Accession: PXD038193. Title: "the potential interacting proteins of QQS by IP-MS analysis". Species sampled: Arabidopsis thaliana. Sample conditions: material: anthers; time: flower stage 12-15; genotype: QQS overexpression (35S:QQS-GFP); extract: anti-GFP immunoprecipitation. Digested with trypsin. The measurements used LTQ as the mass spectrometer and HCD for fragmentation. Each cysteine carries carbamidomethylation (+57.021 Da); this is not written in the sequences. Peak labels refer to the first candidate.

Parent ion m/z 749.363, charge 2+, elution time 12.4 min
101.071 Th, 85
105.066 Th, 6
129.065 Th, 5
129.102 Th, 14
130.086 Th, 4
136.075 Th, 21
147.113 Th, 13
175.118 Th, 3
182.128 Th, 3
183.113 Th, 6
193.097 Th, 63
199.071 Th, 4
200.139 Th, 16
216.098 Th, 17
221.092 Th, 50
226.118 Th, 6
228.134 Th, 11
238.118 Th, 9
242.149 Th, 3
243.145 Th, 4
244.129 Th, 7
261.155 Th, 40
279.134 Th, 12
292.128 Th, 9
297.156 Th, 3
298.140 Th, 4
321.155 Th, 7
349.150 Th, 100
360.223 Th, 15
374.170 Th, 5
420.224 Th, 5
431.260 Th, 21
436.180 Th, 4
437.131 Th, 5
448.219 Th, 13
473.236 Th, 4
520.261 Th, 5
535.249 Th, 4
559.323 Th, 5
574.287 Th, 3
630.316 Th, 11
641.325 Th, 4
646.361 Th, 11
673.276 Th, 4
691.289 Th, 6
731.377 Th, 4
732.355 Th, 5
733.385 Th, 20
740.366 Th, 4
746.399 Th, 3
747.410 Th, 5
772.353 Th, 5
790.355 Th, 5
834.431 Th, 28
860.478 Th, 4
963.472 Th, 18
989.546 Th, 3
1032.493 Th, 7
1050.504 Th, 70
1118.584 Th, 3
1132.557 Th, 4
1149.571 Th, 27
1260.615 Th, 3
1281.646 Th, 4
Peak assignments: imm Q = 101.071, y1-H2O = 129.102, y1-NH3 = 130.086, imm Y = 136.075, y1 = 147.113, a2 = 193.097, internal QV-CO = 200.139, internal SQ = 216.098, b2 = 221.092, internal QV = 228.134, y2-H2O = 243.145, y2-NH3 = 244.129, y2 = 261.155, internal YQ = 292.128, a3 = 321.155, b3 = 349.150, y3 = 360.223, a4 = 420.224, y4 = 431.260, b4 = 448.219, y9-H2O(2+) = 473.236, b5 = 535.249, y5 = 559.323, y12-H2O(2+) = 630.316, y7 = 733.385, y8 = 834.431, y9 = 963.472, y10-H2O = 1032.493, y10 = 1050.504, y11 = 1149.571, y12-NH3 = 1260.615
Matches:
1. GYQVSETSSQAVNK	99%
Modified residues: none; Elemental formula: C62H100N18O25; Intensity explained: 82%; Bond coverage: 11 of 13; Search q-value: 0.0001; Neutral mass: 1496.711 Da